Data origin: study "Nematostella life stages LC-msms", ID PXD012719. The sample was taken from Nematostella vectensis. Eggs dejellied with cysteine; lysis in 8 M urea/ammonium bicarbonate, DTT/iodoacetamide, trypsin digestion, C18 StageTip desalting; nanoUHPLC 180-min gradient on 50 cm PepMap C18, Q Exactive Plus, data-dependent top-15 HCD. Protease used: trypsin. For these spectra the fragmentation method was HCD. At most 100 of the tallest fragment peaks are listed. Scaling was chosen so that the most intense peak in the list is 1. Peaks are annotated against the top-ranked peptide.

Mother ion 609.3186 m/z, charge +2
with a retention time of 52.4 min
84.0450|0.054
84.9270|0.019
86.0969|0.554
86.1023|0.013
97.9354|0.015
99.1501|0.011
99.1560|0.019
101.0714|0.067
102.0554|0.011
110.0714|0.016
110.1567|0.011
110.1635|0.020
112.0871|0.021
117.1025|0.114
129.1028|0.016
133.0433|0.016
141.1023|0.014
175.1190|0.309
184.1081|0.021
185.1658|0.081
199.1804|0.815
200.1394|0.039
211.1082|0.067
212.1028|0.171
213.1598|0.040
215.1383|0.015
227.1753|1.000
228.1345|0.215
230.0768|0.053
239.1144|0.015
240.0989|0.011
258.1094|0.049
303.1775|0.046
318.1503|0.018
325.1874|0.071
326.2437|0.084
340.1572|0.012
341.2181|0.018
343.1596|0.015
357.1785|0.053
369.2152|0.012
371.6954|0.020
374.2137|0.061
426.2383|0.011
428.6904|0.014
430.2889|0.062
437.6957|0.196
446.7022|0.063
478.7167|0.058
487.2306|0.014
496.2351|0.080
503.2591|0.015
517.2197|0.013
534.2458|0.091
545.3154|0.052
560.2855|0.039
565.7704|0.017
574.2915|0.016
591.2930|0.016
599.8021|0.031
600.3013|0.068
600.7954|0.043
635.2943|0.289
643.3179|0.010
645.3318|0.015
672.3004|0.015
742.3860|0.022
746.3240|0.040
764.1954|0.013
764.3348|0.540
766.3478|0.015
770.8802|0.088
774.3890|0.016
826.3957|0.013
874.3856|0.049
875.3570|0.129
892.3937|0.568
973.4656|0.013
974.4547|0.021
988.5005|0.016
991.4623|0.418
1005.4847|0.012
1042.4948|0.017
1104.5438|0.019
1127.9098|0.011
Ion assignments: 175.1190 y1 +R, 303.1775 y2 +Q, 374.2137 y3 +A, 534.2458 y4 +C[Carbamidomethyl], 635.2943 y5 +T, 318.1503 y5^2+, 764.3348 y6 +E, 892.3937 y7 +Q, 446.7022 y7^2+, 991.4623 y8 +V, 496.2351 y8^2+, 1104.5438 y9 +L, 227.1753 b2 +LL, 326.2437 b3 +V, 517.2197 y4-17, 746.3240 y6-18, 874.3856 y7-18, 437.6957 y7-18^2+, 487.2306 y8-18^2+, 199.1804 a2, 185.1658 internal LV-28, 200.1394 internal VQ-28, 213.1598 internal LV, 228.1345 internal VQ, 240.0989 internal QE-18, 258.1094 internal QE, 341.2181 internal LVQ, 357.1785 internal VQE, 84.0450 immonium E-18, 86.0969 immonium L/I, 101.0714 immonium Q, 102.0554 immonium E, 112.0871 immonium R-17, 133.0433 immonium C(cam)
Interpretation: LLVQETC[Carbamidomethyl]AQR 99%
PTMs: carbamidomethylation on C7
Elemental formula: C50H88N16O17S
Theoretical neutral mass: 1216.6234 Da
Intensity explained: 79%
Bonds covered: 9 of 9
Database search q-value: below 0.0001
Protein match: Aldehyde dehydrogenase domain-containing protein (NEMVEDRAFT_v1g235302, A7SDD6)
Measured neutral mass: 1216.623 Da
Order not shown by the fragments: none